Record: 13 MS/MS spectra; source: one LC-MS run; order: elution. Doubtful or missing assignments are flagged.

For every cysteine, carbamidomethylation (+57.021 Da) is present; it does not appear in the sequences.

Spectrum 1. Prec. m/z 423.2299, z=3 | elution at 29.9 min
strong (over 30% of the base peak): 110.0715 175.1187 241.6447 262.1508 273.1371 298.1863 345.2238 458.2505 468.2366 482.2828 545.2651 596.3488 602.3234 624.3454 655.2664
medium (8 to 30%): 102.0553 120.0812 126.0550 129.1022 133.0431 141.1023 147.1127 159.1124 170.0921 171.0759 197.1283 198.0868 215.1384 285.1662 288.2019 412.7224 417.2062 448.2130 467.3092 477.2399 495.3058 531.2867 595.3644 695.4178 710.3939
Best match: RAGPLEVPADSR
Est. probability: 99%
PTMs: none | Explained intensity: 36%
What each peak is:
m/z 102.0553: E immonium
m/z 175.1187: y1
m/z 262.1508: y2
m/z 273.1371: y5(2+)
m/z 285.1662: b3
m/z 448.2130: y4
m/z 467.3092: a5
m/z 495.3058: b5
m/z 545.2651: y5
m/z 596.3488: a6
m/z 624.3454: b6

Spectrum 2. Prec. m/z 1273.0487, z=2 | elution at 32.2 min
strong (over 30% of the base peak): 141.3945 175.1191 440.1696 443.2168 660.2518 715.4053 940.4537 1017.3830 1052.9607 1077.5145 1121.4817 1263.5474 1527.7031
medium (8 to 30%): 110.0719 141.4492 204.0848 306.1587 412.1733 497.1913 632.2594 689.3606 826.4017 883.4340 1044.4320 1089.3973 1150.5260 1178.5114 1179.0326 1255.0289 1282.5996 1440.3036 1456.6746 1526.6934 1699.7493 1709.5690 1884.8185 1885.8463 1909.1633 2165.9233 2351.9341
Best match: no confident match

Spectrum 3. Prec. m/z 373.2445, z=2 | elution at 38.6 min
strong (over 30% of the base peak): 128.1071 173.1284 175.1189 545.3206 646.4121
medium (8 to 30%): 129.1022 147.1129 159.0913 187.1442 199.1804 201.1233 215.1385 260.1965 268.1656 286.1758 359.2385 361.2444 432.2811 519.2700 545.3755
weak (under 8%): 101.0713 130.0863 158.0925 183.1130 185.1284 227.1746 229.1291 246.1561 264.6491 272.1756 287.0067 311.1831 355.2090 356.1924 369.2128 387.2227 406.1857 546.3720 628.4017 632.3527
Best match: VTLATLK
Est. probability: 95%
PTMs: none | Explained intensity: 55%
What each peak is:
m/z 129.1022: y1-H2O
m/z 130.0863: y1-NH3
m/z 147.1129: y1
m/z 173.1284: a2
m/z 183.1130: b2-H2O
m/z 185.1284: internal LA
m/z 187.1442: internal TL-CO
m/z 201.1233: b2
m/z 215.1385: internal TL
m/z 260.1965: y2
m/z 268.1656: internal TLA-H2O
m/z 286.1758: internal TLA
m/z 361.2444: y3
m/z 387.2227: internal TLAT
m/z 432.2811: y4
m/z 628.4017: y6-H2O
m/z 646.4121: y6

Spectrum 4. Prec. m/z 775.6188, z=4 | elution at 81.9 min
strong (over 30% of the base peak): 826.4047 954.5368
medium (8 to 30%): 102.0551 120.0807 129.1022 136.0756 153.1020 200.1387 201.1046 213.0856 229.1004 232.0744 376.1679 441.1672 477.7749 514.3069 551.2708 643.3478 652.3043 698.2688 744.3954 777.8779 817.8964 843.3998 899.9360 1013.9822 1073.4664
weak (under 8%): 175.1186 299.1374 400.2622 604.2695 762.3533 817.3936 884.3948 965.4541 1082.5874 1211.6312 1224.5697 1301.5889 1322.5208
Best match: ACKPDLSAETPMFPGNGDEQPLTENPRK
Est. probability: 99%
PTMs: only the fixed ones | Explained intensity: 80%
What each peak is:
m/z 102.0551: E immonium
m/z 120.0807: F immonium
m/z 129.1022: y1-H2O
m/z 201.1046: internal PM-CO
m/z 213.0856: internal PD
m/z 229.1004: internal PM
m/z 232.0744: b2
m/z 376.1679: internal PMF
m/z 400.2622: y3
m/z 477.7749: y8(2+)
m/z 514.3069: y4
m/z 551.2708: y15(3+)
m/z 643.3478: y5
m/z 744.3954: y6
m/z 777.8779: y14(2+)
m/z 817.3936: y15-H2O(2+)
m/z 817.8964: y15-NH3(2+)
m/z 826.4047: y15(2+)
m/z 843.3998: b8
m/z 899.9360: y16(2+)
m/z 954.5368: y8
m/z 965.4541: y17(2+)
m/z 1013.9822: y18(2+)
m/z 1073.4664: b20(2+)
m/z 1082.5874: y9
m/z 1211.6312: y10
m/z 1301.5889: b12

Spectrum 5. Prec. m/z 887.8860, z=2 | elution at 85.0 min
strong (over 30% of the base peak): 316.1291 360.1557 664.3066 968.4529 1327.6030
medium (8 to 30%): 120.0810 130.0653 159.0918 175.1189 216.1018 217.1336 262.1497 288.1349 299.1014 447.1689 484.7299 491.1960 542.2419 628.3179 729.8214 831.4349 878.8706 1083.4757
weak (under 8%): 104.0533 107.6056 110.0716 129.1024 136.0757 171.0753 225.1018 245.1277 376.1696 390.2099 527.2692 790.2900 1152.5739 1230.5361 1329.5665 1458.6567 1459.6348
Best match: unassigned

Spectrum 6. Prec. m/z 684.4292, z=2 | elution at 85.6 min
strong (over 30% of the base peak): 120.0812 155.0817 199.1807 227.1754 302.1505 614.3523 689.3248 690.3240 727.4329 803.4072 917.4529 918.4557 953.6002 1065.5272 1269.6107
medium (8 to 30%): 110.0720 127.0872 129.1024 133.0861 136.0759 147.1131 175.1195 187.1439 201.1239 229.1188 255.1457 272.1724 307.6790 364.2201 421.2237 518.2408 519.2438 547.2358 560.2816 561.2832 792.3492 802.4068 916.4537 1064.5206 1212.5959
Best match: unknown

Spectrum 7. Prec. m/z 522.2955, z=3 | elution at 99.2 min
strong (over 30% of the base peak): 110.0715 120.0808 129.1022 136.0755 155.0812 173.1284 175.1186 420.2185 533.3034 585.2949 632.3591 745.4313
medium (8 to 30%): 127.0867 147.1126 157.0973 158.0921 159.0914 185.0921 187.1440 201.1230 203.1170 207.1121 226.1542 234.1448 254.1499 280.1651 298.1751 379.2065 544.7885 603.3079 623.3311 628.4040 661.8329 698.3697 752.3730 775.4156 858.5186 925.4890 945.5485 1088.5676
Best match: AGIHPLSLGSVLSASR
Est. probability: 70%
What each peak is:
m/z 110.0715: H immonium
m/z 158.0921: y1-NH3
m/z 175.1186: y1
m/z 280.1651: internal PLS-H2O
m/z 298.1751: internal PLS
m/z 379.2065: b4
m/z 420.2185: y4
m/z 533.3034: y5

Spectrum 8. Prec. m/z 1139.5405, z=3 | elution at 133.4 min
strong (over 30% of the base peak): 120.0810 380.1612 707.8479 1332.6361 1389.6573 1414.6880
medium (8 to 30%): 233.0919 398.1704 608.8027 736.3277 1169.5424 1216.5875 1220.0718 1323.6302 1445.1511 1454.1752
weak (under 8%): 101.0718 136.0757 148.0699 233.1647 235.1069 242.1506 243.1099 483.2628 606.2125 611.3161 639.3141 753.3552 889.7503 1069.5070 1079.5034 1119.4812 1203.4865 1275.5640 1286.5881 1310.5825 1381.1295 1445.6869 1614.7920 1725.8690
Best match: YSFLQNPQTSLCFSESIPTPSNREETQQK
Est. probability: 90%
PTMs: only the fixed ones | Explained intensity: 90%
What each peak is:
m/z 101.0718: Q immonium
m/z 120.0810: F immonium
m/z 136.0757: Y immonium
m/z 233.0919: b2-H2O
m/z 235.1069: internal SF
m/z 242.1506: internal LQ
m/z 243.1099: internal QN
m/z 380.1612: b3-H2O
m/z 398.1704: b3
m/z 608.8027: y10(2+)
m/z 611.3161: a5
m/z 639.3141: b5
m/z 707.8479: y12(2+)
m/z 736.3277: b6-NH3
m/z 753.3552: b6
m/z 1069.5070: y18(2+)
m/z 1079.5034: b9
m/z 1169.5424: y20(2+)
m/z 1216.5875: y10
m/z 1220.0718: y21(2+)
m/z 1323.6302: y23-H2O(2+)
m/z 1332.6361: y23(2+)
m/z 1381.1295: y24-NH3(2+)
m/z 1389.6573: y24(2+)
m/z 1414.6880: y12
m/z 1445.1511: y25-NH3(2+)
m/z 1614.7920: y14
m/z 1725.8690: y15-H2O

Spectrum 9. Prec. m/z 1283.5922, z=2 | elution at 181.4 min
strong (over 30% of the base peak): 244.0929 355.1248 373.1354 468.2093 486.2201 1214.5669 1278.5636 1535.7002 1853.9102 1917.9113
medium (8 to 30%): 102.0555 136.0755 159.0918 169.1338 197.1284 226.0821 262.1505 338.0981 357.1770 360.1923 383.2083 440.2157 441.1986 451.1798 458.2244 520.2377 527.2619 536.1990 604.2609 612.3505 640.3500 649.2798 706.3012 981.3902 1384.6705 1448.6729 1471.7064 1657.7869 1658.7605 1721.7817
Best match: ENEIYPVWSGLPSLQM[+15.9949]ADEESR
Est. probability: 99%
PTMs: oxidation on M16 | Explained intensity: 90%
What each peak is:
m/z 102.0555: a1
m/z 136.0755: Y immonium
m/z 159.0918: W immonium
m/z 169.1338: internal PV-CO
m/z 197.1284: internal PV
m/z 226.0821: b2-H2O
m/z 244.0929: b2
m/z 262.1505: y2
m/z 355.1248: b3-H2O
m/z 357.1770: internal NEI
m/z 360.1923: internal YPV
m/z 373.1354: b3
m/z 383.2083: internal PVW
m/z 458.2244: a4
m/z 468.2093: b4-H2O
m/z 486.2201: b4
m/z 520.2377: y4
m/z 527.2619: internal PVWSG
m/z 640.3500: internal PVWSGL
m/z 649.2798: b5
m/z 706.3012: y6
m/z 981.3902: y8
m/z 1214.5669: y11-CH4SO
m/z 1278.5636: y11
m/z 1384.6705: y13-CH4SO
m/z 1448.6729: y13
m/z 1471.7064: y14-CH4SO
m/z 1535.7002: y14
m/z 1657.7869: y15-CH4SO
m/z 1721.7817: y15
m/z 1853.9102: y17-CH4SO
m/z 1917.9113: y17

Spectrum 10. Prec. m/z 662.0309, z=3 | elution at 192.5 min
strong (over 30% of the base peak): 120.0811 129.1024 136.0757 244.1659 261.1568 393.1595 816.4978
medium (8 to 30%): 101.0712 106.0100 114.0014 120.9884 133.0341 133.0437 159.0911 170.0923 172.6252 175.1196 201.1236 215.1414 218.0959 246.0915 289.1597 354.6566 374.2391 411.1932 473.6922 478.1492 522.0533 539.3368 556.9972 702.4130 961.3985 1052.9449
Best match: unidentified

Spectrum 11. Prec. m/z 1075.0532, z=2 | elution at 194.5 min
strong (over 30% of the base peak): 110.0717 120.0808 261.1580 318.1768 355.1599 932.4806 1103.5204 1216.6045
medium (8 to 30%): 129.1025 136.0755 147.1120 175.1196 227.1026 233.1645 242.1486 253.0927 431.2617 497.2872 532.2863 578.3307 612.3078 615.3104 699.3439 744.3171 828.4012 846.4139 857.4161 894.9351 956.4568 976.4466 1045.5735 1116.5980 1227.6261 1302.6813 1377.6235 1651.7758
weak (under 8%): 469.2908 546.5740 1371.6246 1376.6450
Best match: no peptide assigned

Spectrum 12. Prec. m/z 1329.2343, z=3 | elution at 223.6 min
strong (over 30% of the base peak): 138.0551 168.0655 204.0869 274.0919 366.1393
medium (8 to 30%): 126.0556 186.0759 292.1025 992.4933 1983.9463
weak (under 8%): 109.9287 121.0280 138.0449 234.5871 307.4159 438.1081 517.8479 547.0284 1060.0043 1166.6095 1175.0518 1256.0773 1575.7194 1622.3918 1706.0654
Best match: no peptide assigned

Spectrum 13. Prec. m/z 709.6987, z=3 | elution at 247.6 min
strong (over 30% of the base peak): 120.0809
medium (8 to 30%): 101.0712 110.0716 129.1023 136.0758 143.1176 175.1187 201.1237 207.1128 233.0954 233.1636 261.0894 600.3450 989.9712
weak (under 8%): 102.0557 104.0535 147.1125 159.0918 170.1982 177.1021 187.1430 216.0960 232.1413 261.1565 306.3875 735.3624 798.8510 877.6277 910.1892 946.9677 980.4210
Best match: no reliable match

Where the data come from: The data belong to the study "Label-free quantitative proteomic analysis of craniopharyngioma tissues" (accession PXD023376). Source organism: Homo sapiens. Conditions of this sample: material: tumor tissue; clinical group: adamantinomatous craniopharyngioma. The digesting enzyme was trypsin. Measured on Q Exactive Plus (HCD).